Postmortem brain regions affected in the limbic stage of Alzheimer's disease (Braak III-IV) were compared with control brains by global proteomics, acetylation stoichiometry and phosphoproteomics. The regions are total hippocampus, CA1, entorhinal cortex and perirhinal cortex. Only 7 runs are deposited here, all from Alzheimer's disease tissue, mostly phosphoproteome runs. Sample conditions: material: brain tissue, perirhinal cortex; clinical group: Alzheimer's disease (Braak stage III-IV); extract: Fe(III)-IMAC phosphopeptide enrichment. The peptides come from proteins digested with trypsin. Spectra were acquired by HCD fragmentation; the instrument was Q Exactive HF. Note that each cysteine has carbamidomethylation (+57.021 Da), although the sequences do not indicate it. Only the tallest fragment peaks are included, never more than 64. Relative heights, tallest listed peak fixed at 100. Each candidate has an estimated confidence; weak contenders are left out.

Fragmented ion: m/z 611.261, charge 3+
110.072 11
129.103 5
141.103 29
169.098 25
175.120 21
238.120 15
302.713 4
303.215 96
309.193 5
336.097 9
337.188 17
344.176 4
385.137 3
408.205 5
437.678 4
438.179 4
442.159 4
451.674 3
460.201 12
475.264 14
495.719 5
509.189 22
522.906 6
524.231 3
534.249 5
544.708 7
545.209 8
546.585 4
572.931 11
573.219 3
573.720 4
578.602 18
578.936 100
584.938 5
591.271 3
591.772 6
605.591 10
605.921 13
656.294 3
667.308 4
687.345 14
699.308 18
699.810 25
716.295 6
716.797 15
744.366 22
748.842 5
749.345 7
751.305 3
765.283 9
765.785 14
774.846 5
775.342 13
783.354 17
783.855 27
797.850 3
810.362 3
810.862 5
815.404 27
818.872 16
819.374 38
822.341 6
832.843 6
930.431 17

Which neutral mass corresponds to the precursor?
1830.761 Da, found by subtracting 1.00728 from the m/z and multiplying the difference by 3.

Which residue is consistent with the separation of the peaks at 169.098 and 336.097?
It works out to 166.999, which fits serine (S) with phosphorylation (residue mass 166.998).

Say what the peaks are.
immonium H (110.07), a2+ (141.10), b2+ (169.10), y1+ (175.12), b3-H3PO4+ (238.12), y2+ (303.22), b3+ (336.10), b4-H3PO4+ (337.19), y6++ (344.18), PDGD internal (385.14), y8++ (408.21), b8++ (451.67), b9-H3PO4++ (460.20), y4+ (475.26), b10-H3PO4++ (495.72), b9++ (509.19), b11-H3PO4++ (524.23), y10++ (534.25), b10++ (544.71), b10++ 13C (545.21), b11++ (573.22), b11++ 13C (573.72), precursor-H3PO4+++ (578.60), y11++ (591.27), precursor-NH3+++ (605.59), precursor-NH3+++ 13C (605.92), b7-H3PO4+ (667.31), y6+ (687.35), y13++ (699.31), y13++ 13C (699.81), b15-H3PO4++ (716.30), y7+ (744.37), y14++ (748.84), y14++ 13C (749.35), b7+ (765.28), y15-H3PO4++ (783.35), y15-H3PO4++ 13C (783.86), y8+ (815.40), y16-H3PO4++ (818.87), y9+ (930.43)

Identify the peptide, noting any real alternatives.
1) PAS(ph)VSENHDAGPDGDKR (prob. 99%)

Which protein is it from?
Band 4.1-like protein 1 (EPB41L1, Q9H4G0), residues 439 to 455.

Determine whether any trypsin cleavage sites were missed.
1; cleavage was missed after K16.

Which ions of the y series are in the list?
y1, y2, y4, y6, y7, y8, y9, y10, y11, y13 and y14.